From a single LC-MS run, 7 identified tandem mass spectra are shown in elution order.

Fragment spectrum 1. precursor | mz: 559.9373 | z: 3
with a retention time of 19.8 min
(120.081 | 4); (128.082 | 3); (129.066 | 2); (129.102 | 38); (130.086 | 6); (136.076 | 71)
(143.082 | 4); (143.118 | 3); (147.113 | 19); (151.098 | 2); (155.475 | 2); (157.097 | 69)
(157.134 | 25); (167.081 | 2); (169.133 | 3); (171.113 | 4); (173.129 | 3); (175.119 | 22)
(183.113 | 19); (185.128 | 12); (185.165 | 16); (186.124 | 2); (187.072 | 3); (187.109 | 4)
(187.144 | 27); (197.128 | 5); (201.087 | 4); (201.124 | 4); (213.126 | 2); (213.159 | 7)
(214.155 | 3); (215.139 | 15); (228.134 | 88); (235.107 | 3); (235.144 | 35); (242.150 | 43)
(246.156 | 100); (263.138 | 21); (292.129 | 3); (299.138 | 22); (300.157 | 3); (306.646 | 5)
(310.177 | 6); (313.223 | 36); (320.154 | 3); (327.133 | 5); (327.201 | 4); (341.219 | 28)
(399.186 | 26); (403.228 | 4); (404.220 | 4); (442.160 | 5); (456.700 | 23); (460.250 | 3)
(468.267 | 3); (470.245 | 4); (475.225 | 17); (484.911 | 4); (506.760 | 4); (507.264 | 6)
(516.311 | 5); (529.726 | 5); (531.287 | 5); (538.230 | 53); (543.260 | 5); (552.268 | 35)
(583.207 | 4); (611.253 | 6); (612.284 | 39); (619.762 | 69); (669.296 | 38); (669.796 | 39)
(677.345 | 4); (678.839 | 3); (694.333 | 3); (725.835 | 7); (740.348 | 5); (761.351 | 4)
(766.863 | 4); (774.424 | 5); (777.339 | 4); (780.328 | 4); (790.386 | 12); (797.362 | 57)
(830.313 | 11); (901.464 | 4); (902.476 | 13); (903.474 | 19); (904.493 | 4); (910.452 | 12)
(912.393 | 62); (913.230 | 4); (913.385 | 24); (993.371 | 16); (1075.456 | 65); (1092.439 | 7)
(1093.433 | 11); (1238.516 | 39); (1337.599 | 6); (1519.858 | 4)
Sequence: VGAIVYYDGQHNDAR, 99%
What each peak is: int. GA (129.066), a2 (129.102), imm(Y) (136.076), b2 (157.097), int. AI-CO (157.134), y1 (175.119), int. AI (185.128), int. IV-CO (185.165), int. DA (187.072), int. IV (213.159), b3 (228.134), int. VY-CO (235.144), int. GAI (242.150), y2 (246.156), int. VY (263.138), int. YY-CO (299.138), y5^2 (306.646), a4 (313.223), int. YY (327.133), b4 (341.219), y7^2 (399.186), int. YYD (442.160), y8^2 (456.700), y4 (475.225), y9^2 (538.230), y10-NH3^2 (611.253), y5 (612.284), y10^2 (619.762), y11^2 (669.296), y11^2 13C (669.796), y12^2 (725.835), y6 (740.348), y13^2 (761.351), y7-NH3 (780.328), y7 (797.362), y8 (912.393), y9 (1075.456), y10 (1238.516), y11 (1337.599)

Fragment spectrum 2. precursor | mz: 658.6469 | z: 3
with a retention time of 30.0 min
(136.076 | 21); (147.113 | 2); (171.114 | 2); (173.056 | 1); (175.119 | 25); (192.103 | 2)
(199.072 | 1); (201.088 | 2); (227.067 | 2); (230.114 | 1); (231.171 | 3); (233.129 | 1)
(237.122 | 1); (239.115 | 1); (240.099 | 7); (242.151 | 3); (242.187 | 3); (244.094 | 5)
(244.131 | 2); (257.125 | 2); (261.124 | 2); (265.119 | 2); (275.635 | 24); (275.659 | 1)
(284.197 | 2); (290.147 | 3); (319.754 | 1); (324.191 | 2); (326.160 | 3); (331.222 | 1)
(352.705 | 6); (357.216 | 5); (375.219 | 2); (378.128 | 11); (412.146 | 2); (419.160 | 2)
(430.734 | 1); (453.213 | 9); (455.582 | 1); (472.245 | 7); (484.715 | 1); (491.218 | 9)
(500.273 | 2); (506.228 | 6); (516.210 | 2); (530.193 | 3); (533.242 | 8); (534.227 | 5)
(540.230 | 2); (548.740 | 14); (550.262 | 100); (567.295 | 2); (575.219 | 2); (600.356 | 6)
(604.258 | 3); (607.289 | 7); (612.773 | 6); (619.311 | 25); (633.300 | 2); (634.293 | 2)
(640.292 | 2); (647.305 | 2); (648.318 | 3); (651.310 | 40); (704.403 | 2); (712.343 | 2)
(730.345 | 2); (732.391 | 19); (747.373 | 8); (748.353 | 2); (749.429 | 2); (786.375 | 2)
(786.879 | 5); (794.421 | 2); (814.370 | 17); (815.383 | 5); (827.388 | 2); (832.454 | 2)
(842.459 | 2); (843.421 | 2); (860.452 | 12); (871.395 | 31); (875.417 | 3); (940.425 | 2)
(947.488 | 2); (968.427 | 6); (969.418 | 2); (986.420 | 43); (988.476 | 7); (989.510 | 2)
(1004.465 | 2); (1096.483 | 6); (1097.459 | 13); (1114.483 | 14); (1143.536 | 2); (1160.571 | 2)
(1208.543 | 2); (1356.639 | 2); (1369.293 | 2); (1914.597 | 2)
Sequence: IKDDFLQQN(+0.98)GYTPYDR, 98%
What each peak is: imm(Y) (136.076), int. N(+0.98)G (173.056), y1 (175.119), int. PY-CO (233.129), int. YT-CO (237.122), int. LQ (242.151), b2 (242.187), int. QN(+0.98) (244.094), int. KD (244.131), int. QQ (257.125), int. PY (261.124), int. YT (265.119), y4^2 (275.635), y2 (290.147), y5^2 (326.160), b3 (357.216), int. DDF (378.128), b7^2 (430.734), y3 (453.213), b4 (472.245), y8-H2O^2 (484.715), int. DDFL (491.218), int. KDDF (506.228), y4-NH3 (533.242), y9-H2O^2 (548.740), y4 (550.262), y10-H2O^2 (612.773), b5 (619.311), y5-H2O (633.300), y5-NH3 (634.293), y5 (651.310), a6 (704.403), b6 (732.391), y6 (814.370), a7 (832.454), b7-NH3 (843.421), b7 (860.452), y7 (871.395), y8-H2O (968.427), y8 (986.420), y9-H2O (1096.483), y9-NH3 (1097.459), y9 (1114.483), b10-NH3 (1143.536), b10 (1160.571)

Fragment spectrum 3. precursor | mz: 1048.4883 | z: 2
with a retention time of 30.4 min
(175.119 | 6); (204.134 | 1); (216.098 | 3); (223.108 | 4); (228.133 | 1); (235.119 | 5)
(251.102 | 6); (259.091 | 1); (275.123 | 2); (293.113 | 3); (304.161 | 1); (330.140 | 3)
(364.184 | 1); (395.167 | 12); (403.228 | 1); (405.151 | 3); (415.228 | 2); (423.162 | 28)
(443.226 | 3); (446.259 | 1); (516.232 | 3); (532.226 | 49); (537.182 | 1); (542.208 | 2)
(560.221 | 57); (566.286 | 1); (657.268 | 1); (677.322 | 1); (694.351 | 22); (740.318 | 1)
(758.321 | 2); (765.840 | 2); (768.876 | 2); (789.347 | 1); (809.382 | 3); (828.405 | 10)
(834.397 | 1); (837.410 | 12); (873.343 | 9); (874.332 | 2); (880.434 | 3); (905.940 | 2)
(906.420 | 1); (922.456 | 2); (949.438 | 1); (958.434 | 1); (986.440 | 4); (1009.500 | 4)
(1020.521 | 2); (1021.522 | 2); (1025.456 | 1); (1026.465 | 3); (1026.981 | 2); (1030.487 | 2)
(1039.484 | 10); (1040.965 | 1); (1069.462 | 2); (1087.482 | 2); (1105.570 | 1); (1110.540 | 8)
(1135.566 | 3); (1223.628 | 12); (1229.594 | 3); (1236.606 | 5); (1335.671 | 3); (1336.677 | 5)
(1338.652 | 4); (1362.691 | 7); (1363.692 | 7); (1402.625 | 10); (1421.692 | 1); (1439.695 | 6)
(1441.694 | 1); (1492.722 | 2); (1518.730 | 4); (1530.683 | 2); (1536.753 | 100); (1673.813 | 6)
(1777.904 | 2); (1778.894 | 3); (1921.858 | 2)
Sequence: (-17.03)-QSSHHPTDITSLDQYVER, 99%
What each peak is: y1 (175.119), int. HP (235.119), int. HH (275.123), y2 (304.161), a4 (395.167), y3 (403.228), b4-H2O (405.151), b4 (423.162), a5 (532.226), b5-H2O (542.208), b5 (560.221), y4 (566.286), b6 (657.268), y5-NH3 (677.322), y5 (694.351), b7-H2O (740.318), b7 (758.321), b14^2 (765.840), y13^2 (768.876), y6 (809.382), y14-H2O^2 (828.405), y14^2 (837.410), b8 (873.343), y15^2 (905.940), y7 (922.456), a9 (958.434), b9 (986.440), y8 (1009.500), precursor-H2O^2 (1039.484), b10-H2O (1069.462), b10 (1087.482), y9 (1110.540), y10 (1223.628), y11 (1338.652), b13 (1402.625), y12-H2O (1421.692), y12 (1439.695), y13-H2O (1518.730), b14 (1530.683), y13 (1536.753), y14 (1673.813), b17 (1921.858)

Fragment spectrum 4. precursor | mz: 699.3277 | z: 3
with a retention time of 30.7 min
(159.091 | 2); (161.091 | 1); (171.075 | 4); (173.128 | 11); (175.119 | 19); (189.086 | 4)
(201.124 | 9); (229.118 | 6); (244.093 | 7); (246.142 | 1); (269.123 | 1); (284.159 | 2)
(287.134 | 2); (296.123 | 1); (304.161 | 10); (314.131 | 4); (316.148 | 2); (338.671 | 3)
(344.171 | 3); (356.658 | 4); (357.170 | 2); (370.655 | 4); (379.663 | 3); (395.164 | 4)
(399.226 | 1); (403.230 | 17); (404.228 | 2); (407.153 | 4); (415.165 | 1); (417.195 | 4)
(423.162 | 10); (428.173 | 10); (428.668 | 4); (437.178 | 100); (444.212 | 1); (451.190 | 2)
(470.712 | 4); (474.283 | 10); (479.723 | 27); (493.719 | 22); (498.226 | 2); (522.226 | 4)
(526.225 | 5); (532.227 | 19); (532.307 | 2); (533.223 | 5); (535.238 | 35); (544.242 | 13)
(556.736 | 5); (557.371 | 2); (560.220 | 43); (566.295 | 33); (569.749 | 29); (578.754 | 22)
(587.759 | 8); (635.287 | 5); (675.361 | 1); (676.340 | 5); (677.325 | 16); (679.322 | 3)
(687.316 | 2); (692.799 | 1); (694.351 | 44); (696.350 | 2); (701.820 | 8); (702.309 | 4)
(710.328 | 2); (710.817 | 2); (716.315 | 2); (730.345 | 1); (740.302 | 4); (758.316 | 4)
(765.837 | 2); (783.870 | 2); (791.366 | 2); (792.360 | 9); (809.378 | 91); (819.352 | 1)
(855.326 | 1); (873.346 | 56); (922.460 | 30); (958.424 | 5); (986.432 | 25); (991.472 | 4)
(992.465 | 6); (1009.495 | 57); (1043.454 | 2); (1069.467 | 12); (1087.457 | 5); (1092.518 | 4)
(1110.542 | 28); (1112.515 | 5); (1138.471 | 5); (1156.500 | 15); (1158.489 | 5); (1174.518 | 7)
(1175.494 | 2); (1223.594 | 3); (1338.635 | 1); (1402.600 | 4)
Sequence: (-17.03)-QSSHHPTDITSLDQYVER, 99%
What each peak is: int. TS-CO (161.091), a2 (171.075), int. SL-CO (173.128), y1 (175.119), int. TS (189.086), int. SL (201.124), int. DI (229.118), int. DQ (244.093), y2-NH3 (287.134), int. PTD-H2O (296.123), y2 (304.161), int. PTD (314.131), int. SLD (316.148), y5-H2O^2 (338.671), b7-H2O^2 (370.655), b7^2 (379.663), a4 (395.164), y3 (403.230), int. DQY (407.153), int. DITS (417.195), b4 (423.162), b8-H2O^2 (428.173), b8-NH3^2 (428.668), b8^2 (437.178), int. SLDQ (444.212), int. HPTD (451.190), b9^2 (493.719), a5 (532.227), b10-H2O^2 (535.238), b10^2 (544.242), b5 (560.220), y4 (566.295), b11-H2O^2 (578.754), b11^2 (587.759), y5-H2O (676.340), y5-NH3 (677.325), y5 (694.351), b13^2 (701.820), b7-H2O (740.302), b7 (758.316), b14^2 (765.837), y6-H2O (791.366), y6-NH3 (792.360), y6 (809.378), b8 (873.346), y7 (922.460), b9 (986.432), y8-H2O (991.472), y8-NH3 (992.465), y8 (1009.495), b10-H2O (1069.467), y9 (1110.542), b11-H2O (1156.500), b11 (1174.518)

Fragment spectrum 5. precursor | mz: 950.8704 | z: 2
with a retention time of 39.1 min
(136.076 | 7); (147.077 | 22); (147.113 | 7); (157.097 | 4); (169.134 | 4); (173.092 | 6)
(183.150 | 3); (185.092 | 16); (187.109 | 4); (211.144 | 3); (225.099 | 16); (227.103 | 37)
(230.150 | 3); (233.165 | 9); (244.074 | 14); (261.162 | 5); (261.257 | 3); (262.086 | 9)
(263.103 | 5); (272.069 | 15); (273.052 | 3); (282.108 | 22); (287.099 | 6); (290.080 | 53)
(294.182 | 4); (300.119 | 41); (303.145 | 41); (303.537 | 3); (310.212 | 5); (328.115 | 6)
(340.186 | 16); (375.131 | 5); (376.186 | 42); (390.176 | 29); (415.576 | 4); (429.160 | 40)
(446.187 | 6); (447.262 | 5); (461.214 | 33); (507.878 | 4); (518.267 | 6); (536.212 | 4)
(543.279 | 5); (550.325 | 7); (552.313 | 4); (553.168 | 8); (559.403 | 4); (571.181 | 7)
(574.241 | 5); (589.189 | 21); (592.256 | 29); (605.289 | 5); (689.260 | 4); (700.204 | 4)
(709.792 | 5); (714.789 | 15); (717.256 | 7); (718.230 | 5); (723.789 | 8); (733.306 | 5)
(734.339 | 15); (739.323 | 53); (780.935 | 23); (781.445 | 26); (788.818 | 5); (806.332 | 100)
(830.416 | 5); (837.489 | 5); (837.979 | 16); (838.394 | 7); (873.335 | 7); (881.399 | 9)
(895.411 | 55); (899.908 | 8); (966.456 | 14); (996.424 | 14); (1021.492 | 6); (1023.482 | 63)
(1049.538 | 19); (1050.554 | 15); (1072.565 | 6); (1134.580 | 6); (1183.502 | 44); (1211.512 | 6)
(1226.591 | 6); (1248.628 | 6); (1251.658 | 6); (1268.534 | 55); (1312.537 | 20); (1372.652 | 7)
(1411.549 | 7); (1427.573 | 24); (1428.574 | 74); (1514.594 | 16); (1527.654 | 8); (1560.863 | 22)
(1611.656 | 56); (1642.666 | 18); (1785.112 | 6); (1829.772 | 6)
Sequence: EC(+57.02)PSDEC(+57.02)GAGVFMASHF, 99%
What each peak is: int. GV (157.097), int. PS (185.092), int. SH (225.099), a2 (262.086), b2-H2O (272.069), int. PSD-H2O (282.108), b2 (290.080), int. PSD (300.119), y2 (303.145), y3 (390.176), int. PSDE (429.160), y4 (461.214), b5-H2O (571.181), y5-H2O (574.241), b5 (589.189), y5 (592.256), b6 (718.230), y6 (739.323), y15^2 (806.332), y7 (838.394), y8 (895.411), y9 (966.456), y10 (1023.482), y11 (1183.502), y12 (1312.537), y13 (1427.573), y14 (1514.594), y15 (1611.656)

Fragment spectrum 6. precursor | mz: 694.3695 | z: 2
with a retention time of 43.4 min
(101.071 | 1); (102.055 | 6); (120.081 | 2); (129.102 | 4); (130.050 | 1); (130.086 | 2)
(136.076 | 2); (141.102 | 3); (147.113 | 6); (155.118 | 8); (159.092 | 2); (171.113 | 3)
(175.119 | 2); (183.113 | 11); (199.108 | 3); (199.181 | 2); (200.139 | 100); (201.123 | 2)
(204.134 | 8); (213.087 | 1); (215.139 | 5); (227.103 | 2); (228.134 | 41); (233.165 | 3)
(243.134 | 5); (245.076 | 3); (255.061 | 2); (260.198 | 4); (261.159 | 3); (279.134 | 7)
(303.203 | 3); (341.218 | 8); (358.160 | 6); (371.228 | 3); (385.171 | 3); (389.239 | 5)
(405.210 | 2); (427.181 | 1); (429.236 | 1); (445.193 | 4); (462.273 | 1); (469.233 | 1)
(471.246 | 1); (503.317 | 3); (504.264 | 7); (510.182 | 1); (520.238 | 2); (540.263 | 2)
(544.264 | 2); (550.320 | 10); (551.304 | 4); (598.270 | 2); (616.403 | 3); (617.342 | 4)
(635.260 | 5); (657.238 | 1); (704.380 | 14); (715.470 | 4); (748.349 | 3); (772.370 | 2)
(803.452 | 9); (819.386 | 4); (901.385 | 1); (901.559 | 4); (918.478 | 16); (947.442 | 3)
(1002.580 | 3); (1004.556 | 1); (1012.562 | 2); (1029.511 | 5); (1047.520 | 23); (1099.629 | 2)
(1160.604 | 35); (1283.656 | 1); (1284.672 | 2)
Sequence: NILEDVSLDELK, 99%
What each peak is: imm(E) (102.055), y1-H2O (129.102), y1-NH3 (130.086), y1 (147.113), int. SL-H2O (183.113), a2 (200.139), int. SL (201.123), int. LE-CO (215.139), b2 (228.134), int. LE (243.134), int. ED (245.076), y2 (260.198), b3 (341.218), int. LED (358.160), y3-H2O (371.228), y3 (389.239), int. SLDE (445.193), int. ILED (471.246), y4 (504.264), y6 (704.380), y7 (803.452), y8 (918.478), y9-H2O (1029.511), y9 (1047.520), y10 (1160.604)

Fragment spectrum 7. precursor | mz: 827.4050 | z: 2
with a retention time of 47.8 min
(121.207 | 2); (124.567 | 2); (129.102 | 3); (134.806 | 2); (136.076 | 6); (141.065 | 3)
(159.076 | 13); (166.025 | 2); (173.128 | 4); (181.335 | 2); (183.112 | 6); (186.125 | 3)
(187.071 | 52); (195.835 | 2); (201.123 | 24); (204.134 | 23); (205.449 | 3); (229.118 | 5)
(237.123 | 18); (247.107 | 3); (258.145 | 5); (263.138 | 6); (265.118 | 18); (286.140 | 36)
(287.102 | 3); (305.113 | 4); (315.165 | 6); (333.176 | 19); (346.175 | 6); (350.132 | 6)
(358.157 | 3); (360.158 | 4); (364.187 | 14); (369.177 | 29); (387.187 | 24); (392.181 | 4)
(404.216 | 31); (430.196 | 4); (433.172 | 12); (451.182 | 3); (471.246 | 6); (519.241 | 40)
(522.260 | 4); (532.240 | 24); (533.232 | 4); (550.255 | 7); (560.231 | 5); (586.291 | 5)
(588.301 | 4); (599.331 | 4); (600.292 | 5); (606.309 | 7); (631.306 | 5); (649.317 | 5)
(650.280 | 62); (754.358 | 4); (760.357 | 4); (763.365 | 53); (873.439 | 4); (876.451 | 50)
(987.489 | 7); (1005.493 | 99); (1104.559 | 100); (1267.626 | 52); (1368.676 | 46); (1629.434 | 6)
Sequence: GEVTYVELLMDAEGK, 99%
What each peak is: y1-H2O (129.102), imm(Y) (136.076), a2 (159.076), int. VT-CO (173.128), int. VT-H2O (183.112), y2-H2O (186.125), b2 (187.071), int. VT (201.123), y2 (204.134), int. EV (229.118), int. TY-CO (237.123), int. TY-H2O (247.107), a3 (258.145), int. YV (263.138), int. TY (265.118), b3 (286.140), y3-H2O (315.165), y3 (333.176), int. VTY-H2O (346.175), int. LMD (360.158), int. VTY (364.187), b4-H2O (369.177), b4 (387.187), int. YVE (392.181), y4 (404.216), y5 (519.241), b5-H2O (532.240), b5 (550.255), b6-H2O (631.306), b6 (649.317), y6 (650.280), b7-H2O (760.357), y7 (763.365), b8-H2O (873.439), y8 (876.451), y9-H2O (987.489), y9 (1005.493), y10 (1104.559), y11 (1267.626), y12 (1368.676)

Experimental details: Species: Homo sapiens. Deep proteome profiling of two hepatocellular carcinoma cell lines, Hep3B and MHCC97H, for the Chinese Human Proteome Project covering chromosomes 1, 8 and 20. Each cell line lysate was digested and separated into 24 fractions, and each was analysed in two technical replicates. The sample: run type: fraction series; strain: Hep3B; material: cells; health: hepatocellular carcinoma; method: Q Exactive, data-dependent LC-MS/MS; fraction: fraction 1. Ion dissociation was performed by HCD.